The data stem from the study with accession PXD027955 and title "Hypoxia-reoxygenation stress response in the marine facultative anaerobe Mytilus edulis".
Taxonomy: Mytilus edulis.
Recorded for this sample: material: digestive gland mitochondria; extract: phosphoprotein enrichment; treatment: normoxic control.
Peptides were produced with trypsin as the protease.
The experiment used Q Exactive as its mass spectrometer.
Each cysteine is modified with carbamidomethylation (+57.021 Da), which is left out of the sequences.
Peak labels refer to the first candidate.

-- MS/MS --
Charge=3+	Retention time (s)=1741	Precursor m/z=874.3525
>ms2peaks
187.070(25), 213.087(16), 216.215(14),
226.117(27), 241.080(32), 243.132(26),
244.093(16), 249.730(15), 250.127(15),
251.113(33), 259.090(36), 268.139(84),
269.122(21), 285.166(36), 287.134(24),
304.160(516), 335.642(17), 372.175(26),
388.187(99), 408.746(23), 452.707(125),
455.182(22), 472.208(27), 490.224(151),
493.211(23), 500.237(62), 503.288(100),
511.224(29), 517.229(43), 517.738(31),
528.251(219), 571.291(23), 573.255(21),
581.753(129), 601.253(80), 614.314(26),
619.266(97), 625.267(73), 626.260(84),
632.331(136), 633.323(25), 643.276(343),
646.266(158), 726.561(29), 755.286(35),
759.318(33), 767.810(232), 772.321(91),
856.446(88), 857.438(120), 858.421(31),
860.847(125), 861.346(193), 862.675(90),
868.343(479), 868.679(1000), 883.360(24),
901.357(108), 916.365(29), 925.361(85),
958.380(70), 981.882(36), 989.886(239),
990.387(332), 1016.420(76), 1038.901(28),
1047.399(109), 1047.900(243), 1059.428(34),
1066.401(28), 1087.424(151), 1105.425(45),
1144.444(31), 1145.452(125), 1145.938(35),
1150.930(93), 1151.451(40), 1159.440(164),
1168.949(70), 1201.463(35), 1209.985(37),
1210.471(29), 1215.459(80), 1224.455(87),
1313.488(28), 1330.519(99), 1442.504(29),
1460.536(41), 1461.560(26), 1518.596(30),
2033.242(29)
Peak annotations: [(304.160, "y2"), (490.224, "y4"), (619.266, "y5"), (388.187, "y6++"), (452.707, "y7++"), (517.229, "y8++"), (581.753, "y9++"), (646.266, "y10++"), (767.810, "y13++"), (860.847, "y15++"), (925.361, "y16++"), (989.886, "y17++"), (1047.399, "y18++"), (1168.949, "y20++"), (285.166, "b2"), (528.251, "b4"), (643.276, "b5"), (772.321, "b6"), (901.357, "b7"), (958.380, "b8"), (1087.424, "b9"), (1144.444, "b10"), (1201.463, "b11"), (1330.519, "b12"), (1066.401, "b18++"), (1159.440, "b20++"), (287.134, "y2-NH3"), (472.208, "y4-H2O"), (601.253, "y5-H2O"), (1016.420, "y8-NH3"), (1145.452, "y9-NH3"), (916.365, "y16-H2O++"), (1038.901, "y18-NH3++"), (268.139, "b2-NH3"), (511.224, "b4-NH3"), (625.267, "b5-H2O"), (626.260, "b5-NH3"), (755.286, "b6-NH3"), (883.360, "b7-H2O"), (1313.488, "b12-NH3"), (1442.504, "b13-NH3"), (1150.930, "b20-NH3++"), (1215.459, "b21-NH3++"), (1059.428, "a9"), (868.343, "parent-H2O+++"), (868.679, "parent-NH3+++"), (187.070, "int(EG)"), (241.080, "int(EE-H2O)"), (244.093, "int(QD)"), (259.090, "int(EE)"), (861.346, "y15++ 13C"), (990.387, "y17++ 13C"), (1047.900, "y18++ 13C")]
Candidate peptides:
* QRQDDEEGEGGEEEEEREGEER (prob. 99%)
Theoretical neutral mass: 2620.0393 Da
Intensity explained: 82%
Cleavages seen: 17 of 21
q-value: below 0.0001
Residues the ladder does not order: Q1-R2, Q3-D4, G19-E20, E21-R22